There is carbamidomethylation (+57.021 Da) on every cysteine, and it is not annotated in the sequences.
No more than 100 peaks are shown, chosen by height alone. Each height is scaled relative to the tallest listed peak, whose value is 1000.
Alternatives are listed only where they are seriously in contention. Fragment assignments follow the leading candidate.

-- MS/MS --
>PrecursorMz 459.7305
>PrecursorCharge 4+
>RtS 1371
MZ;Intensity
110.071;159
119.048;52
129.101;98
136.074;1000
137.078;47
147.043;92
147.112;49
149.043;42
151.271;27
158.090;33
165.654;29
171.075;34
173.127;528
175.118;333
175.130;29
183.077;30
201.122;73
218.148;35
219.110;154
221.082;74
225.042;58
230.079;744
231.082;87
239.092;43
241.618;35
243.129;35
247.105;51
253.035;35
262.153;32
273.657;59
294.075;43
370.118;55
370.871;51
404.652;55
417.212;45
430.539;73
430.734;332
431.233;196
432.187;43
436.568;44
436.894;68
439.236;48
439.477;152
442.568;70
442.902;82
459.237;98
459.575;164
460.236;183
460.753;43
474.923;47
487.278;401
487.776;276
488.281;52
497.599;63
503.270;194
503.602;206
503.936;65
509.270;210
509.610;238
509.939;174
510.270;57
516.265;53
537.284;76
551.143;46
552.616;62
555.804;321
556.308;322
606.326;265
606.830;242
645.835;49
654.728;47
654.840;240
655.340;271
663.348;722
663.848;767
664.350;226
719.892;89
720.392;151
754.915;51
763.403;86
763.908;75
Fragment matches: [(110.071, "H immonium"), (136.074, "Y immonium"), (137.078, "Y immonium iso1"), (158.090, "y1-NH3"), (173.127, "internal-SI-CO"), (175.118, "y1"), (201.122, "internal-SI"), (247.105, "b2-CH4SO"), (273.657, "y4 2+"), (370.871, "y9 3+"), (430.734, "y7 2+"), (431.233, "y7 2+ iso1"), (432.187, "b7 2+"), (442.568, "y11 3+"), (442.902, "y11 3+ iso1"), (487.278, "y8 2+"), (487.776, "y8 2+ iso1"), (488.281, "y8 2+ iso2"), (509.270, "y13 3+"), (555.804, "y9 2+"), (556.308, "y9 2+ iso1"), (606.326, "y10 2+"), (606.830, "y10 2+ iso1"), (654.840, "y11-NH3 2+"), (655.340, "y11-NH3 2+ iso1"), (663.348, "y11 2+"), (663.848, "y11 2+ iso1"), (664.350, "y11 2+ iso2"), (719.892, "y12 2+"), (720.392, "y12 2+ iso1"), (763.403, "y13 2+"), (763.908, "y13 2+ iso1")]
Peptide: YM[+15.9949]SINTHLGKEQSRR
How sure: firm
Modifications: oxidation on M2; Precursor mass error: -9.7 ppm; Order not shown by the fragments: Y1-M2, G9-E11, Q12-R14

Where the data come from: The sample analysed here came from Homo sapiens. Digestion: trypsin. The fragmentation method was HCD.